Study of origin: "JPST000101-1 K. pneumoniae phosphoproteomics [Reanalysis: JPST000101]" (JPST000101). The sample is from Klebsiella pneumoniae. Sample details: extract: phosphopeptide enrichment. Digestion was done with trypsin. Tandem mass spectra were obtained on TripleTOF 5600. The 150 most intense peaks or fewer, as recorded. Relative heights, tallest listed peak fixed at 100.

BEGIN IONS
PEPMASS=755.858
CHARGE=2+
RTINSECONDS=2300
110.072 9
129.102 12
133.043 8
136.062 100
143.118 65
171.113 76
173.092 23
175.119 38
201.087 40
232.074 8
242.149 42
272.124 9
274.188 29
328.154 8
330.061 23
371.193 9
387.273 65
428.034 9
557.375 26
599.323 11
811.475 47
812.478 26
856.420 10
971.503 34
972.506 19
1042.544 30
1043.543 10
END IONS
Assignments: y1 (175.12) | y2 (274.19) | y3 (387.27) | y5 (557.38) | b2 (171.11) | b3 (242.15) | b4 (371.19) | y8-H3PO4 (811.48) | y9-H3PO4 (971.50) | y10-H3PO4 (1042.54) | a2 (143.12) | AE-CO internal (173.09) | AE internal (201.09) | AC(+57.02) internal (232.07) | AEA internal (272.12) | C(cam) immonium (133.04) | y8-H3PO4 13C (812.48) | y9-H3PO4 13C (972.51) | y10-H3PO4 13C (1043.54)
Ranking:
* AVAEAC(+57.02)GS(+79.97)QAVIVR (0.99)
Mods: carbamidomethylation on C6 and phosphorylation on S8
Calculated mass: 1509.7011 Da
Explained intensity: 77%
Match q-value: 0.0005
Order not fixed by the main ion series: A1-V2, A5-Q9, A10-V11